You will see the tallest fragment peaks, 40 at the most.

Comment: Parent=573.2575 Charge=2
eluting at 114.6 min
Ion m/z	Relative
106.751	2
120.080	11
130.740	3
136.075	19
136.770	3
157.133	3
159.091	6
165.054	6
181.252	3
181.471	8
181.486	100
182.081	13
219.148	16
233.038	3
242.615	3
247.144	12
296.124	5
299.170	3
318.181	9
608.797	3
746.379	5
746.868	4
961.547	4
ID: VFAWGMGTNY
Confidence: 0.75
Measured neutral mass: 1144.500 Da
Annotation:
- y1, 182.081
- y2, 296.124
- b2, 247.144
- b3, 318.181
- a2, 219.148
- imm. F, 120.080
- imm. Y, 136.075
- imm. W, 159.091

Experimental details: Sample origin: Homo sapiens. The study asks which post-translational modifications leucyl-tRNA synthetase (LARS) acquires when cells are stimulated with amino acids, linked to its lysosomal, mTORC1-activating role. FLAG-tagged LARS expressed in HEK293T cells was affinity-purified after 24 h amino acid starvation or after 1 h amino acid restimulation, and the LARS gel band was analysed for phosphorylation. The sample: strain: HEK293T; material: cells; genotype: overexpression of FLAG-tagged LARS; extract: anti-FLAG affinity purification, in-gel digest of LARS band. Enzyme used for proteolysis: trypsin. Acquisition instrument: Orbitrap Eclipse.